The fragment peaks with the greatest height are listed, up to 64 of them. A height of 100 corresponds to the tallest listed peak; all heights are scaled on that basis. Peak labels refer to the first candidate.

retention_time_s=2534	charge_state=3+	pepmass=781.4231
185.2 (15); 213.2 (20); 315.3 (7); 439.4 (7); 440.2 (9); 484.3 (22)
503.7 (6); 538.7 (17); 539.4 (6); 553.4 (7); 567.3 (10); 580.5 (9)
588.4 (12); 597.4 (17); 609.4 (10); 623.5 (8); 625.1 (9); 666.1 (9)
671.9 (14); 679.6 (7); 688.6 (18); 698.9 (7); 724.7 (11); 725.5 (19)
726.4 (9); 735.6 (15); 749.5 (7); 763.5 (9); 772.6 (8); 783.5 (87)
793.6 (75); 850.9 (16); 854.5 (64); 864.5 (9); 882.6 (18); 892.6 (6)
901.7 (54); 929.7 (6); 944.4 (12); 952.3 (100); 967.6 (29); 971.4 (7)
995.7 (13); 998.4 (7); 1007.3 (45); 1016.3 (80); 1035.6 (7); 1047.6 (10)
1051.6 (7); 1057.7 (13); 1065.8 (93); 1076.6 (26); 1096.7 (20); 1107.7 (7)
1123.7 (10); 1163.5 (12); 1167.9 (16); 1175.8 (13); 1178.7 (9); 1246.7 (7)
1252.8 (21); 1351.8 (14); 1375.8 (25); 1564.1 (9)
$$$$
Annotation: 484.3 = y_4, 597.4 = y_5 +L, 783.5 = y_7 +GE, 967.6 = y_9 +LA, 1096.7 = y_10 +E, 793.6 = y_15++, 850.9 = y_16++ +D, 901.7 = y_17++ +T, 952.3 = y_18++ +T, 1016.3 = y_19++ +Q, 1065.8 = y_20++ +V, 213.2 = b_2 +LV, 440.2 = b_4 +VQ, 1076.6 = b_10, 588.4 = b_11++ +V, 1246.7 = b_12 +A, 1375.8 = b_13 +E, 688.6 = b_13++, 625.1 = y_12-H2O++, 892.6 = y_17-H2O++, 679.6 = b_13-H2O++, 864.5 = b_17-H2O++, 185.2 = a_2, 854.5 = y_8 or b_8
Candidate peptides:
1. LVVQTTDPEAVAELAGELPVLR, carrying a sodium ion in place of a proton (+21.982 Da) at an undetermined site [very likely]
Observed mass: 2341.247 Da

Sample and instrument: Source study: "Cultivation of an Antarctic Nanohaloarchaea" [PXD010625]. Conditions of this sample: run type: fraction series; organism: Candidatus Nanohaloarchaeum antarcticus with Halorubrum lacusprofundi (enrichment co-culture); material: cells (whole cell protein extract); extract: SDS-PAGE gel slice, in-gel trypsin digest; fraction: gel slice 95-175 kDa. Proteolytic enzyme: trypsin. Spectrometer: Orbitrap Fusion Lumos. Fragments were measured at unit resolution, so match them within 0.5 m/z.